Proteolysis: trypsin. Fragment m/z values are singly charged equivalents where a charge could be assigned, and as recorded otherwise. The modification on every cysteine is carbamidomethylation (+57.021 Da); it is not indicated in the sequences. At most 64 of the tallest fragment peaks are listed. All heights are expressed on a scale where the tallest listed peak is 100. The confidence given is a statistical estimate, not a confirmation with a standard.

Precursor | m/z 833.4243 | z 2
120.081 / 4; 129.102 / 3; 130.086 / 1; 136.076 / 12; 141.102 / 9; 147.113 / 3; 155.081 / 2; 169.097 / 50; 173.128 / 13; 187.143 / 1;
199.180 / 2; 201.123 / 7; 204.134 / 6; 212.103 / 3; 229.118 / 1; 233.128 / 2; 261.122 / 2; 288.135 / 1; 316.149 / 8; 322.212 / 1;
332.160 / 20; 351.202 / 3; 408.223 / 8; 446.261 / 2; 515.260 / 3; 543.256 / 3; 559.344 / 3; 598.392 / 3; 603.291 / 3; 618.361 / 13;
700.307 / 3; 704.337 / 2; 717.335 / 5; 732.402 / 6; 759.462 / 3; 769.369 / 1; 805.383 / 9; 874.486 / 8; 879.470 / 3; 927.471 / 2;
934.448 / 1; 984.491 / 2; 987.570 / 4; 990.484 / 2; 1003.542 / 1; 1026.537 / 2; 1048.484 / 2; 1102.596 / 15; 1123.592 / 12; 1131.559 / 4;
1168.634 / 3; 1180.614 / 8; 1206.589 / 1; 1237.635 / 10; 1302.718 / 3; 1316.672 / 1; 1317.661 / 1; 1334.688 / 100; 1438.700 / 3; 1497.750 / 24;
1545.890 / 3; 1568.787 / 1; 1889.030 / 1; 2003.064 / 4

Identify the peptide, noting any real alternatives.
PAYPGGPFFNPLGFGK (prob. 99%)

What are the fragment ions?
Imm-F 120.081 | y1-H2O 129.102 | y1-NH3 130.086 | Imm-Y 136.076 | a2 141.102 | y1 147.113 | internal PG 155.081 | b2 169.097 | y2 204.134 | internal NP 212.103 | internal YP-CO 233.128 | internal YP 261.122 | b3 332.160 | y3 351.202 | y4 408.223 | a6 515.260 | b6 543.256 | internal PFFNP 603.291 | y6 618.361 | y7 732.402 | b8-H2O 769.369 | y8 879.470 | b9 934.448 | y9 1026.537 | b10 1048.484 | y10 1123.592 | y11 1180.614 | y12 1237.635 | y13-NH3 1317.661 | y13 1334.688 | y14 1497.750 | y15 1568.787

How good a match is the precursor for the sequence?
The m/z calculates to 833.4248, so the error is -0.6 ppm.